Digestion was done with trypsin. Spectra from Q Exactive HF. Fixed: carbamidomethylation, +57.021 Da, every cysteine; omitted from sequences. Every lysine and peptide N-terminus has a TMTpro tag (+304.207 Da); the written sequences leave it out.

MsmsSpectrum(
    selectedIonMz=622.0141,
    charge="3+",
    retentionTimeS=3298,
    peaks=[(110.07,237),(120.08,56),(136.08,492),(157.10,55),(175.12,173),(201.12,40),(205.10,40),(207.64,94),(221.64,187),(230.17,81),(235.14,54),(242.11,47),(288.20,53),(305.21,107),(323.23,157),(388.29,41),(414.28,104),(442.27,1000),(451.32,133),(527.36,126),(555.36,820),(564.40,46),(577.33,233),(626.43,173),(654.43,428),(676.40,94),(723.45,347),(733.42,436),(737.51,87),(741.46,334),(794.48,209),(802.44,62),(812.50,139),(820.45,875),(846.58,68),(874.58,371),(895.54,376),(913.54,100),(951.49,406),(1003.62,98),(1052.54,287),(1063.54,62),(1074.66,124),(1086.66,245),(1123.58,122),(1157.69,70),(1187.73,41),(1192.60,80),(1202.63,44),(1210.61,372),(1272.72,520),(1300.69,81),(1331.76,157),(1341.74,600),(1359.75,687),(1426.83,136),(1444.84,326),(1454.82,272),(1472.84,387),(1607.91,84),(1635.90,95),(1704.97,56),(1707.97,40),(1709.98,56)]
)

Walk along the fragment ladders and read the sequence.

The precursor is at m/z 622.0141, its charge is 3+, and its neutral mass is 1863.020 Da.

y-ion series, C-terminus onward, starting at 19.018 (water plus a proton):
y1 175.12: +156.10 = R
y2 288.20: +113.08 = L/I
y? 577.33: +289.13 = residues left unassigned
y? 676.40: +99.07 = V
y? 733.42: +57.02 = G
y? 820.45: +87.03 = S
y? 951.49: +131.04 = M
y? 1052.54: +101.05 = T
y? 1123.58: +71.04 = A
y? 1210.61: +87.03 = S
Last y -> MH+ (whole peptide): 653.42 = residues left unassigned

Here is the b series, read from the N-terminus and starting from a proton (1.007):
b1 442.27: +441.26 = H with the terminal +304.21
b2 555.36: +113.09 = L/I
b3 654.43: +99.07 = V
b4 741.46: +87.03 = S
b5 812.50: +71.04 = A
b6 913.54: +101.04 = T

From these steps alone: HLVSATMSGV{289.13}LR. L is written for L/I.

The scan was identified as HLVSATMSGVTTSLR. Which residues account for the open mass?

289.13 Da is TTS, whose residues add up to 289.127.
Whole peptide: calculated 1863.021 Da, measured 1863.020.

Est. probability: 0.99
Fragment ions:
y1 175.12
y2 288.20
y5 577.33
y6 676.40
y7 733.42
y8 820.45
y9 951.49
y10 1052.54
y11 1123.58
y12 1210.61
b1 442.27
b1++ 221.64
b2 555.36
b3 654.43
b4 741.46
b5 812.50
b6 913.54
y8-H2O 802.44
y12-H2O 1192.60
b4-H2O 723.45
b5-H2O 794.48
b6-H2O 895.54
a1 414.28
a2 527.36
a3 626.43
GV internal 157.10
VT internal 201.12
H immonium 110.07
cleaved tag 305.21